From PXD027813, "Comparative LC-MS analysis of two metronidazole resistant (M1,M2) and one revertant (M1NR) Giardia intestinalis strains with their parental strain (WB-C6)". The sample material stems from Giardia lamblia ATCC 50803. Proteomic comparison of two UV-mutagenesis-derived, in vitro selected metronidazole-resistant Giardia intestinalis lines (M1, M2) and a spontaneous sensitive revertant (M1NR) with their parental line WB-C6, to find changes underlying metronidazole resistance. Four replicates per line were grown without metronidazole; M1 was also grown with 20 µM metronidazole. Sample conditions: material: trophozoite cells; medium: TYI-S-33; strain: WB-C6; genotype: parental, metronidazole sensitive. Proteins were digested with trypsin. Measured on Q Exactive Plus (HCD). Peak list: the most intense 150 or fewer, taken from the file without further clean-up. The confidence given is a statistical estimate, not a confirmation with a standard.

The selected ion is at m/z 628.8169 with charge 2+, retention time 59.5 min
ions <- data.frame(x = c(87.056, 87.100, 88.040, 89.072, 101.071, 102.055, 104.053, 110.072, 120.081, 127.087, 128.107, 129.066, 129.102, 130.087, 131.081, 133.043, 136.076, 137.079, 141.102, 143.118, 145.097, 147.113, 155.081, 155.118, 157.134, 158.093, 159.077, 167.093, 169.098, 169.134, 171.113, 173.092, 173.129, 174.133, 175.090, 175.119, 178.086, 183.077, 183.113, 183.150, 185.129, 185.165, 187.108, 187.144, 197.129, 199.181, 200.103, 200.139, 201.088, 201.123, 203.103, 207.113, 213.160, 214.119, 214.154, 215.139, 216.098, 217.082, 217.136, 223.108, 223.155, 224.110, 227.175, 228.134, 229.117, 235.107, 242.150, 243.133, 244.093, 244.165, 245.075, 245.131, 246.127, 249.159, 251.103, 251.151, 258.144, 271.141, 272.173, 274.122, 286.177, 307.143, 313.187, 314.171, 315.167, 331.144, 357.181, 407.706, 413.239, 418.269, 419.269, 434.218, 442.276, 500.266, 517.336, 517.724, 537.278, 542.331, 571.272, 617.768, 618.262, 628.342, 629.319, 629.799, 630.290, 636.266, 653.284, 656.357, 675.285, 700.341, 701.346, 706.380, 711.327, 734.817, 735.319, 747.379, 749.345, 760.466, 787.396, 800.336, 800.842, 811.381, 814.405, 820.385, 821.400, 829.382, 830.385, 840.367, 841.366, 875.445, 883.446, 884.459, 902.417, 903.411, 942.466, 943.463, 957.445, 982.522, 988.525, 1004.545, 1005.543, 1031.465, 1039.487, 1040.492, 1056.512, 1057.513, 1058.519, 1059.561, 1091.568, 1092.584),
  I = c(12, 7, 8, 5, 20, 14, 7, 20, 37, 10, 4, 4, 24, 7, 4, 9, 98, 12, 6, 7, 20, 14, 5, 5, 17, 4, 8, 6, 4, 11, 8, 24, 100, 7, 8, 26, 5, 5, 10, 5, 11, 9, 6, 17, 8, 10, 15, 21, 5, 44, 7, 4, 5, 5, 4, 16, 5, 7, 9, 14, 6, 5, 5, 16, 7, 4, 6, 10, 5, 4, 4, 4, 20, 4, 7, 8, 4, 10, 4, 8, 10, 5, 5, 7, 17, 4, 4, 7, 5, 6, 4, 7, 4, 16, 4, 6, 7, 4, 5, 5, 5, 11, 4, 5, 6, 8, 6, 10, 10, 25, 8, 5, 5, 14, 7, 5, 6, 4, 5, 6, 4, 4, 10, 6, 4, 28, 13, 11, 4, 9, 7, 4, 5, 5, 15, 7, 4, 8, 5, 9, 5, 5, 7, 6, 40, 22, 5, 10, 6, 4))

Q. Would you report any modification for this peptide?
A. The answer is no.

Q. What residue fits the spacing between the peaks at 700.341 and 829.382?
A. Gap 129.041: glutamate (E), residue mass 129.043.

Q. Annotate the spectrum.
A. 175.119 is y1 +R, 537.278 is y4 +NTF, 700.341 is y5 +Y, 829.382 is y6 +E, 942.466 is y7 +L, 1056.512 is y8 +N, 201.123 is b2 +TV, 315.167 is b3 +N, 158.093 is y1-NH3, 811.381 is y6-H2O, 1039.487 is y8-NH3, 183.113 is b2-H2O, 173.129 is a2, 87.056 is N immonium, 102.055 is E immonium, 120.081 is F immonium, 136.076 is Y immonium, 137.079 is Y immonium isotope, 174.133 is a2 isotope, 701.346 is y5 isotope, 830.385 is y6 isotope, 943.463 is y7 isotope, 1040.492 is y8-NH3 isotope, 1057.513 is y8 isotope, 1058.519 is y8 2nd isotope

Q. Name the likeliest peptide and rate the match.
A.
1) TVNLEYNTFR (confidence 99%)
Likely interfering peptide: LNEDMGVPMPR/2 at m/z 629.80, with 228.134 is b2, 272.173 is y2, 500.266 is y4, 656.357 is y6, 787.396 is y7, 902.417 is y8, 1031.465 is y9